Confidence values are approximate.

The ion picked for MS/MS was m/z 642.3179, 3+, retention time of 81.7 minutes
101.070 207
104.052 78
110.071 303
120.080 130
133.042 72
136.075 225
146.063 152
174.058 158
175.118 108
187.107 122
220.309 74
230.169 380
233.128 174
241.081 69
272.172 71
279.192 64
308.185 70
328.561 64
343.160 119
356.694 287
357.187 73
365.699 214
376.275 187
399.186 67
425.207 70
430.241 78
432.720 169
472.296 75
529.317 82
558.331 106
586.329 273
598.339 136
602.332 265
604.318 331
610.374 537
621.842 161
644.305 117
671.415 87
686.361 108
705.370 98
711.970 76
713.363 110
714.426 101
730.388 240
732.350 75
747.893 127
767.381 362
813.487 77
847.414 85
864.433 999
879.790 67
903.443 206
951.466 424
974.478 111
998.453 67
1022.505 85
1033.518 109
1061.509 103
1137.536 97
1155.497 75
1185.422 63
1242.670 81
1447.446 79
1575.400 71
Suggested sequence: (ac)-MQEK(tmt)DASPYGFQPR
Confidence: 99%
Calculated mass: 1923.9352 Da
Error: -1.7 ppm
Bonds covered: 10 of 13
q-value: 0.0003
Order taken from the database: Q2-E3, G10-Q12
Ions assigned:
imm. Q	101.070
imm. M	104.052
imm. F	120.080
imm. Y	136.075
a1	146.063
b1	174.058
y1	175.118
intact tag	230.169
y2	272.172
y7 2+	432.720
int. EK(tmt)D	602.332
y5	604.318
int. QEK(tmt)D	730.388
y11 2+	747.893
y6	767.381
y7-NH3	847.414
y7	864.433
b5	903.443
y8	951.466
b6	974.478
y9	1022.505
a7	1033.518
b7	1061.509
y10	1137.536

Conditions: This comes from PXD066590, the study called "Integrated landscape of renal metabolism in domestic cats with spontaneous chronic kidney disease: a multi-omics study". Sample organism: Felis catus. The sample: material: kidney cortex. The enzyme used for digestion was trypsin. The instrument was Orbitrap Fusion Lumos.